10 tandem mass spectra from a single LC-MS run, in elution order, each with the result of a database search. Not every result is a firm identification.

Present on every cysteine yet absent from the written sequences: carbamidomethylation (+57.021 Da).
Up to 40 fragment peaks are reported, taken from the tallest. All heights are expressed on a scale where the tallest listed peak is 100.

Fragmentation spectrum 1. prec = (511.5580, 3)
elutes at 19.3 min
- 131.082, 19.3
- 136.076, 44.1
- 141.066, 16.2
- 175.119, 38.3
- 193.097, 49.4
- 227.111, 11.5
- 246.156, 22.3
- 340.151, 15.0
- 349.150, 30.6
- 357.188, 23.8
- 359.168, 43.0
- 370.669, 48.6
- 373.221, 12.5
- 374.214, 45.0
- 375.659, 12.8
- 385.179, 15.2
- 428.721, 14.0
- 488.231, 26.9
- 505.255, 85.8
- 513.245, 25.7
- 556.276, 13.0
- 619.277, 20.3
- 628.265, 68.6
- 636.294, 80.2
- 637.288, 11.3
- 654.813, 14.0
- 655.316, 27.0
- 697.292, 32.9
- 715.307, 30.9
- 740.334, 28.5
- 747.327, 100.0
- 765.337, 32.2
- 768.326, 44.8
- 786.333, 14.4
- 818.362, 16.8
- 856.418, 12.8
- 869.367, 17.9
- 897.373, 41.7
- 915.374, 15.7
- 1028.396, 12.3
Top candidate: SRDPGDSAE[-18.0106]MMQAR
Conf.: leaning
Could also be: SRDPGDS[-18.0106]AEMMQAR (doubtful)
These differ only in where the modification sits.
What each peak is for the leading candidate: y1+ (175.119), b2-NH3+ (227.111), y2+ (246.156), b7-H2O++ (349.150), y3-NH3+ (357.188), b3+ (359.168), y3+ (374.214), y4-NH3+ (488.231), y4+ (505.255), b5+ (513.245), y5-NH3+ (619.277), b6+ (628.265), y5+ (636.294), b7-H2O+ (697.292), b7+ (715.307), y6+ (747.327), b8-H2O+ (768.326), b8+ (786.333), y7+ (818.362), b9+ (897.373), b10+ (1028.396)

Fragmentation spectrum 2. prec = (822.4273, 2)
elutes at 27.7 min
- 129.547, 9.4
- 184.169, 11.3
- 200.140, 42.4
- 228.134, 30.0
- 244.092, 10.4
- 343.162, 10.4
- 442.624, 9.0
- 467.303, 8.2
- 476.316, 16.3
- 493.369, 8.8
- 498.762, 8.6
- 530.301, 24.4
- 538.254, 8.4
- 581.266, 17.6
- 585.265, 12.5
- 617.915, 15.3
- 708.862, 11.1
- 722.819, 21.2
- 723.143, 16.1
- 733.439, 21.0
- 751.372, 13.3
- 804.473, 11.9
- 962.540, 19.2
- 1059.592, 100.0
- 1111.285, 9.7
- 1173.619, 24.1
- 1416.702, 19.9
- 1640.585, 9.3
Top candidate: NIDQNPGTAPKYGIR
Conf.: confident
Could also be: none close
Elemental formula: C71H114N22O23; Precursor error: -1.6 ppm; Matched intensity: 65%; Termini: one end was not made by the enzyme; Order not shown by the fragments: N1-I2, G7-T8, P10-R15
What each peak is: a2+ (200.140), b2+ (228.134), internal DQ (244.092), b3+ (343.162), y10++ (530.301), b5+ (585.265), y13++ (708.862), y6+ (733.439), y7+ (804.473), y9+ (962.540), y10+ (1059.592), y11+ (1173.619), y13+ (1416.702)

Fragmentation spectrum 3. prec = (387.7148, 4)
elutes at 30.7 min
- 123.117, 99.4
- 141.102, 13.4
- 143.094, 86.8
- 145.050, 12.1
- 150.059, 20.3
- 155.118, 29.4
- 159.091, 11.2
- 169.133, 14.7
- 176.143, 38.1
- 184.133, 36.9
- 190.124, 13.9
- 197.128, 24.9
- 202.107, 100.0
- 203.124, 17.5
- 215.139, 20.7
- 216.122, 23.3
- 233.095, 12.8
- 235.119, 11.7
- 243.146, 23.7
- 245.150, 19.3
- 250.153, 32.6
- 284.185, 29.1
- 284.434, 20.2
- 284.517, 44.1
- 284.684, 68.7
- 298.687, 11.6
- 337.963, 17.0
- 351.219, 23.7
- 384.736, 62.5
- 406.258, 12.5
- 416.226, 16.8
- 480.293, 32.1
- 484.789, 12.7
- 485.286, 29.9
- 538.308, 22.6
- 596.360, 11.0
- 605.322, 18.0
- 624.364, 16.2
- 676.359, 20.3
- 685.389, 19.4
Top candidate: VMELPVYHVPHVK
Conf.: tentative
Could also be: none close
What each peak is: a2+ (203.124), y4+ (480.293), y9++ (538.308)

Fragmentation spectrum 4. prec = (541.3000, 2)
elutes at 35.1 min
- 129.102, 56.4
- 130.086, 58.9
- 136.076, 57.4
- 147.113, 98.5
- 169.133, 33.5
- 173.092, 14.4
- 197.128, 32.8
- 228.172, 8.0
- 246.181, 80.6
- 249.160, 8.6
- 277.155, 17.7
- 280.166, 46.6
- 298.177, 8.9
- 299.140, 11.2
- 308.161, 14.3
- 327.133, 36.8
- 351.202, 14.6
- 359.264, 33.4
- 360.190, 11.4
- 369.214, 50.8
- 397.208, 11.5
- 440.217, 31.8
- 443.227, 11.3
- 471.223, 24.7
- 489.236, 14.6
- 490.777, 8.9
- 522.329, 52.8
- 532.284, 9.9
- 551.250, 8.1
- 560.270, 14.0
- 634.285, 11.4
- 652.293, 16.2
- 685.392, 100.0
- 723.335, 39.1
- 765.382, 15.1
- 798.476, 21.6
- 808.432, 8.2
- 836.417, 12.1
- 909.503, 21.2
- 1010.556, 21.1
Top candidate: AET[-18.0106]LYYIVK
Conf.: tentative
Could also be: AE[-18.0106]TLYYIVK (doubtful); ATE[-18.0106]LYYIVK (doubtful)
What each peak is for the leading candidate: y1-H2O+ (129.102), y1-NH3+ (130.086), Imm-Y (136.076), y1+ (147.113), internal T[-18.0106]L-CO (169.133), a2+ (173.092), internal T[-18.0106]L (197.128), y2-H2O+ (228.172), y2+ (246.181), internal LY-CO (249.160), internal LY (277.155), internal YY-CO (299.140), internal YY (327.133), y3+ (359.264), internal T[-18.0106]LY (360.190), a4+ (369.214), b4+ (397.208), internal LYY (440.217), internal ET[-18.0106]LY (489.236), y4+ (522.329), b5+ (560.270), y5+ (685.392), b6+ (723.335), y6+ (798.476), b7+ (836.417), y8+ (1010.556)

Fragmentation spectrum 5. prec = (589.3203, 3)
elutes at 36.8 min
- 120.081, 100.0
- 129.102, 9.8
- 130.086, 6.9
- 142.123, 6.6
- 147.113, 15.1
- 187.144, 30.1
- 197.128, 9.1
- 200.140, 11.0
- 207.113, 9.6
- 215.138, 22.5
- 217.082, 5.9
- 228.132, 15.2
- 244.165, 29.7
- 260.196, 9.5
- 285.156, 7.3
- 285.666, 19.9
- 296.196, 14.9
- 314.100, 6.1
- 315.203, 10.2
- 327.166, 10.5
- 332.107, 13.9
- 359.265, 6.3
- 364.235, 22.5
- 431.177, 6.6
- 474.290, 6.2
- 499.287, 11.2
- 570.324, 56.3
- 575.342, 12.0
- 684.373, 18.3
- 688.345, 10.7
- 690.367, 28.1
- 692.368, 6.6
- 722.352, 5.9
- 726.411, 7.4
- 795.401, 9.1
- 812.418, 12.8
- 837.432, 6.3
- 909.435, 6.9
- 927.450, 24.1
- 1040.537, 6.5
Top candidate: LTVANLNIDQNPGTAPK
Conf.: leaning
Could also be: none close
What each peak is: y1-H2O+ (129.102), y1-NH3+ (130.086), y1+ (147.113), a2+ (187.144), b2-H2O+ (197.128), b2+ (215.138), y5-H2O++ (228.132), y2+ (244.165), internal VAN (285.156), y6++ (285.666), b3-H2O+ (296.196), y3+ (315.203), internal PGTA (327.166), b5+ (499.287), y6+ (570.324), y7+ (684.373), b7+ (726.411), y8-NH3+ (795.401), y8+ (812.418), y9-H2O+ (909.435), y9+ (927.450), y10+ (1040.537)

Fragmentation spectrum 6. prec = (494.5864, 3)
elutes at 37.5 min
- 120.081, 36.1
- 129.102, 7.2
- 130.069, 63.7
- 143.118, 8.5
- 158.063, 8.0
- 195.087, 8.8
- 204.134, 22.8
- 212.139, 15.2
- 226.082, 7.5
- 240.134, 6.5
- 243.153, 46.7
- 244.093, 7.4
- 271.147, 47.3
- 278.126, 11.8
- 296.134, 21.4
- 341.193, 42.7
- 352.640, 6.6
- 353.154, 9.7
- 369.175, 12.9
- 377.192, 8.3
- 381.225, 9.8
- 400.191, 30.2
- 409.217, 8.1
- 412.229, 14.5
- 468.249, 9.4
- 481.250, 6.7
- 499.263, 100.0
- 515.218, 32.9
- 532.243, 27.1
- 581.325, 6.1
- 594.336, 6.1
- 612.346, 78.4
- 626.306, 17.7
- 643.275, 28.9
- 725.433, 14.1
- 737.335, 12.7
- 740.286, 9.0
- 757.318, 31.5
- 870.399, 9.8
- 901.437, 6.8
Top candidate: [+26.0157]-MLEDQNLISAHGK
Conf.: fairly confident
Could also be: none close
Precursor error: +2.0 ppm; Matched intensity: 78%; Order not shown by the fragments: G12-K13
What each peak is: y1-H2O+ (129.102), a1+ (130.069), b1+ (158.063), internal HG (195.087), y2+ (204.134), a2+ (243.153), internal DQ (244.093), b2+ (271.147), internal SAH-H2O (278.126), internal SAH (296.134), y3+ (341.193), internal SAHG (353.154), b3+ (400.191), internal ISAH (409.217), y4+ (412.229), y5-H2O+ (481.250), y5+ (499.263), b4+ (515.218), y6-H2O+ (594.336), y6+ (612.346), b5+ (643.275), y7+ (725.433), b6-NH3+ (740.286), b6+ (757.318), b7+ (870.399)

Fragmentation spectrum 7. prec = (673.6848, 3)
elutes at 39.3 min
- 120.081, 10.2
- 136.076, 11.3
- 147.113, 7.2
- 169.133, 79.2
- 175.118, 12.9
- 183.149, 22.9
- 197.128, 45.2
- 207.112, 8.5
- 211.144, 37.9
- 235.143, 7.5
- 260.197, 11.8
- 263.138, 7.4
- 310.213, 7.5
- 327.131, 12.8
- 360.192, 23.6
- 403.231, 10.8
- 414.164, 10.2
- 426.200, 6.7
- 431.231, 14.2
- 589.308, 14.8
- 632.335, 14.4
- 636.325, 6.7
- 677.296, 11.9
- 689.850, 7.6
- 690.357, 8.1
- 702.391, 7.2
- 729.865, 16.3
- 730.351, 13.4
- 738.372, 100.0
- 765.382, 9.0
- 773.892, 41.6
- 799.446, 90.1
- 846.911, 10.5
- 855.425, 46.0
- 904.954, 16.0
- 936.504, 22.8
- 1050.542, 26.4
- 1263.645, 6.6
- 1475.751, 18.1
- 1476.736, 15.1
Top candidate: IPVYAPDNVNHPLWVER
Conf.: confident
Could also be: none close
Elemental formula: C94H139N25O25; Precursor error: -2.4 ppm; Matched intensity: 90%; Termini: one end was not made by the enzyme; Order not shown by the fragments: I1-P2, N8-V9, V15-E16
What each peak is: Imm-Y (136.076), internal PV-CO (169.133), y1+ (175.118), a2+ (183.149), internal PV (197.128), b2+ (211.144), internal VY-CO (235.143), internal VY (263.138), b3+ (310.213), internal PDN (327.131), internal PVY (360.192), y3+ (403.231), internal PDNV (426.200), internal PVYA (431.231), y4+ (589.308), y10++ (632.335), internal PDNVNH (677.296), y11++ (689.850), y11++ 13C (690.357), y5+ (702.391), y12-NH3++ (729.865), y12++ (738.372), y13-NH3++ (765.382), y13++ (773.892), y6+ (799.446), y14-NH3++ (846.911), y14++ (855.425), y15++ (904.954), y7+ (936.504), y8+ (1050.542), y10+ (1263.645), y12+ (1475.751)

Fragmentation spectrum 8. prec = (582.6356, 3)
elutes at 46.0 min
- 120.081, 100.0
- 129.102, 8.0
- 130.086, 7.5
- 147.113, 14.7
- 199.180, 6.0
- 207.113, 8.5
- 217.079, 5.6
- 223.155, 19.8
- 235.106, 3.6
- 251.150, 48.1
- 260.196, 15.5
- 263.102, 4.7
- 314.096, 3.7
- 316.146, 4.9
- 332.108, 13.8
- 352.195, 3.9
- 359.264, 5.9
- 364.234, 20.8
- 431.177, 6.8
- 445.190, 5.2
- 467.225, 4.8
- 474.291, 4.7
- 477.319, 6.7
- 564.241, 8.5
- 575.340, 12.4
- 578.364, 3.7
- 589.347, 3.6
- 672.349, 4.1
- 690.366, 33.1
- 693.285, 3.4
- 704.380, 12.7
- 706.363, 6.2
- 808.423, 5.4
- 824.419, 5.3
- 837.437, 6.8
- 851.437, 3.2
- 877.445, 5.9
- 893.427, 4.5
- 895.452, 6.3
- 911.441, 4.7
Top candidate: no peptide assigned

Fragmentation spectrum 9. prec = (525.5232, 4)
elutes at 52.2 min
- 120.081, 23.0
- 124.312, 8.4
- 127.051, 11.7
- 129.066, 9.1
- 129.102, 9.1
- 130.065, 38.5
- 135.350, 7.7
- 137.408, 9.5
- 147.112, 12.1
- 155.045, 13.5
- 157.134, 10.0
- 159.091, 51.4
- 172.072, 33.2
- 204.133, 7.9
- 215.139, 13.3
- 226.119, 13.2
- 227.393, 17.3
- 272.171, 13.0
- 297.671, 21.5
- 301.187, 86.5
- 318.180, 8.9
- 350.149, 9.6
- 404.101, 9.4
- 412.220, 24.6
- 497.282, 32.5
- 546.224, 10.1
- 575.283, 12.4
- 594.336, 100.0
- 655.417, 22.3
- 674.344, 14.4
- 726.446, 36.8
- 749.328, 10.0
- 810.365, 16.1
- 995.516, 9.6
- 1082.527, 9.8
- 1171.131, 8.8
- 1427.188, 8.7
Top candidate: FGLEQVLTQSSWQPPQPR isolated at M+1
Conf.: fairly confident
Could also be: none close
Elemental formula: C95H144N26O28; Matched intensity: 39%; Order not shown by the fragments: F1-L3, E4-Q5, L7-Q9, S11-Q13, P15-Q16, P17-R18
What each peak is: Imm-F (120.081), Imm-W (159.091), y2+ (272.171), y5++ (297.671), b3+ (318.180), y4+ (497.282), b5+ (575.283), y5+ (594.336), b6+ (674.344), y8+ (995.516), y9+ (1082.527)

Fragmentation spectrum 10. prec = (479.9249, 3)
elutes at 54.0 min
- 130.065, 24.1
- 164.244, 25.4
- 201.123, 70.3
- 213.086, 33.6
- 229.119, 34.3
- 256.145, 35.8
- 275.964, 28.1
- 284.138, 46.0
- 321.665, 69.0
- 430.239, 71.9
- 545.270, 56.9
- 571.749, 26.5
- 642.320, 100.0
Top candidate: DLLAPWVPDAPSR isolated at M+1
Conf.: fairly confident
Could also be: none close
Elemental formula: C66H101N17O19; Matched intensity: 83%; Order not shown by the fragments: D1-L2, L3-V7, A10-R13
What each peak is: a2+ (201.123), internal PD (213.086), b2+ (229.119), internal PW-CO (256.145), internal PW (284.138), y6++ (321.665), y4+ (430.239), y5+ (545.270), y6+ (642.320)

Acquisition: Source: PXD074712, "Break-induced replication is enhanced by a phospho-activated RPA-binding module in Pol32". The study covers Escherichia coli and Saccharomyces cerevisiae. Digestion was done with trypsin. Which instrument and fragmentation? Orbitrap Exploris 480 and HCD.